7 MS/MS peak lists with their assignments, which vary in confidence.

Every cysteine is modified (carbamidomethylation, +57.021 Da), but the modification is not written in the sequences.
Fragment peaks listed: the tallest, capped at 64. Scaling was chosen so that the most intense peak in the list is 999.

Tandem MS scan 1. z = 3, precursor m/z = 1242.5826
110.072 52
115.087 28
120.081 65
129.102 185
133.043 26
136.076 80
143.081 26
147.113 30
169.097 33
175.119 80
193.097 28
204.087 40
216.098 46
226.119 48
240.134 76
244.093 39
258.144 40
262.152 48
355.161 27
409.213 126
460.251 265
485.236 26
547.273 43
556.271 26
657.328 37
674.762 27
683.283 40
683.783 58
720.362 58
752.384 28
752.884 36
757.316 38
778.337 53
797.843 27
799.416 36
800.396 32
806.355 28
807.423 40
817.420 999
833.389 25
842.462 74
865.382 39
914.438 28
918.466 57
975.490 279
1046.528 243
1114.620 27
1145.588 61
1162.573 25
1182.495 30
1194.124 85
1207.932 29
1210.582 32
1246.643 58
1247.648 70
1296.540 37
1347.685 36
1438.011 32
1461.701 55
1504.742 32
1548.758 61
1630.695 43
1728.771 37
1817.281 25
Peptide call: unassigned

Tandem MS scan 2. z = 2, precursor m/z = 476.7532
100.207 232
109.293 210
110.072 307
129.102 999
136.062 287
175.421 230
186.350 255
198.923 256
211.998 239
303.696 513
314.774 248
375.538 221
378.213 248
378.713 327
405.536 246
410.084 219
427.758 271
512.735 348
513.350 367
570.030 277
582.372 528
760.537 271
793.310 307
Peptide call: unassigned

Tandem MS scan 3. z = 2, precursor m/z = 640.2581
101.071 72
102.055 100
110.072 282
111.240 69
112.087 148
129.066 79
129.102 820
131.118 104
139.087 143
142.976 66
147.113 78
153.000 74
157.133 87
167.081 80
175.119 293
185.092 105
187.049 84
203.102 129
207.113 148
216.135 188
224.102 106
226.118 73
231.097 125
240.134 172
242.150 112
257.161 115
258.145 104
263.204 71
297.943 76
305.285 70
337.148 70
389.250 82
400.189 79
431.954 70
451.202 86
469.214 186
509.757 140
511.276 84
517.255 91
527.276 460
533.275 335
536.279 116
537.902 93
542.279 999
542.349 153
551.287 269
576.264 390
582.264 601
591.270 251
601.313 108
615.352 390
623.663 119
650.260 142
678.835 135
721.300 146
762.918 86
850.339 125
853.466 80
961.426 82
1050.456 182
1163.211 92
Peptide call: unknown

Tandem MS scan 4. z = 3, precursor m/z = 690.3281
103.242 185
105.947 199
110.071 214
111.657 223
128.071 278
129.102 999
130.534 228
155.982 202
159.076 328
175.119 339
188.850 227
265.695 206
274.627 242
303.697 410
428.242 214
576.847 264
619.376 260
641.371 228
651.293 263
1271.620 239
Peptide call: not identified

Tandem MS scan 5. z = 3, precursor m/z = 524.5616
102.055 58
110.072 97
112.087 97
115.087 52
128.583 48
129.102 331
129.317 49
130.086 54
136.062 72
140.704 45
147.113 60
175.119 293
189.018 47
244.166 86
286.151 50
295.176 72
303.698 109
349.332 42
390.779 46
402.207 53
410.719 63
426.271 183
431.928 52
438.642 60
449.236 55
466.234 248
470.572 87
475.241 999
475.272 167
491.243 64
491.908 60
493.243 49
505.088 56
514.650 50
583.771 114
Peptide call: no confident match

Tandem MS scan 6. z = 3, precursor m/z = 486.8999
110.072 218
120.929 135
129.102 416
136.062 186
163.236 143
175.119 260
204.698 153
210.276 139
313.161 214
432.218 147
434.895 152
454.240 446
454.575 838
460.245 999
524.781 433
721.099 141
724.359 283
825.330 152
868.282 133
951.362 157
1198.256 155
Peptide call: unassigned

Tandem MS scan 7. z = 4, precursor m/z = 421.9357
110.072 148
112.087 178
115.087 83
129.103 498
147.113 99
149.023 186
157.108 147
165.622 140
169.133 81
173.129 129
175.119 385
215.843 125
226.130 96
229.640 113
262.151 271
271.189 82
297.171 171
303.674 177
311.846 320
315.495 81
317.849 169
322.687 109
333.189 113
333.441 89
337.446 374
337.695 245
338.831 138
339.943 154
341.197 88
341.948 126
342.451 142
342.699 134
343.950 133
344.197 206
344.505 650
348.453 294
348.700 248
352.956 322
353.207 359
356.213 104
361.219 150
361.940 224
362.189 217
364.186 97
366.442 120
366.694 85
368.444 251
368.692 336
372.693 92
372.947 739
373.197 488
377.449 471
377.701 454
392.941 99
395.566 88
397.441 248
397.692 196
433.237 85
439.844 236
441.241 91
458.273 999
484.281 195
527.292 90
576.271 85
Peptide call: unknown

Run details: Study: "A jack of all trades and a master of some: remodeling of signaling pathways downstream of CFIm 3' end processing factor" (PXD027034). Organism: Homo sapiens. The study examines the signalling pathways downstream of the mammalian 3' end processing factor CFIm. Human cell lines with siRNA knockdown or stable overexpression of CFIm25 (NUDT21) or CFIm68 (CPSF6) were profiled by multi-omics, including TMT-labelled proteome and phosphoproteome analysis. These runs are phosphopeptide-enriched TMT pools that each combine several conditions. Analysis was carried out on Q Exactive HF.